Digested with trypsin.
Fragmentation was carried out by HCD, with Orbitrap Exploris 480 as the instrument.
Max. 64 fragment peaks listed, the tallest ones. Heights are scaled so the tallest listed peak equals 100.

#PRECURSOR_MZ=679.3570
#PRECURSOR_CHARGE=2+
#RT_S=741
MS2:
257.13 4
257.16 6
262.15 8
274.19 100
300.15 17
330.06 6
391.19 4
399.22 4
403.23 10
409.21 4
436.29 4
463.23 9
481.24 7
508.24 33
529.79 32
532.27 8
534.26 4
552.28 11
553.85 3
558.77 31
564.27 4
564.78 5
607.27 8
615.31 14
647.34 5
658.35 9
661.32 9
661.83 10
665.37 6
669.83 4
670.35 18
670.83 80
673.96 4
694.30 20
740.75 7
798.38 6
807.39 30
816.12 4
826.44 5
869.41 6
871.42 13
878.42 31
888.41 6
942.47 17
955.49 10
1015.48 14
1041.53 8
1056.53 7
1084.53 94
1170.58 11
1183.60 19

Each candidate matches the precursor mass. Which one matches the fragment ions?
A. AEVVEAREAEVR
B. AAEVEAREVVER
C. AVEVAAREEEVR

C, that is, AVEVAAREEEVR.

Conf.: 0.99
Peak annotations: 257.16 = y2-NH3, 274.19 = y2, 300.15 = b3, 399.22 = b4, 403.23 = y3, 409.21 = y6^2, 529.79 = y9^2, 532.27 = y4, 534.26 = b10-NH3^2, 661.32 = y5, 670.35 = prec-H2O^2, 826.44 = b8, 871.42 = y7-NH3, 942.47 = y8-NH3, 955.49 = b9, 1041.53 = y9-NH3, 1056.53 = a10, 1084.53 = b10, 1170.58 = y10-NH3, 1183.60 = b11
Further peaks fit a co-eluting peptide: ELTHALSSEESR, charge 2, m/z 679.83; its peaks: 262.15 = y2, 391.19 = y3, 481.24 = b4, 552.28 = b5, 607.27 = y5, 694.30 = y6, 807.39 = y7, 878.42 = y8, 1015.48 = y9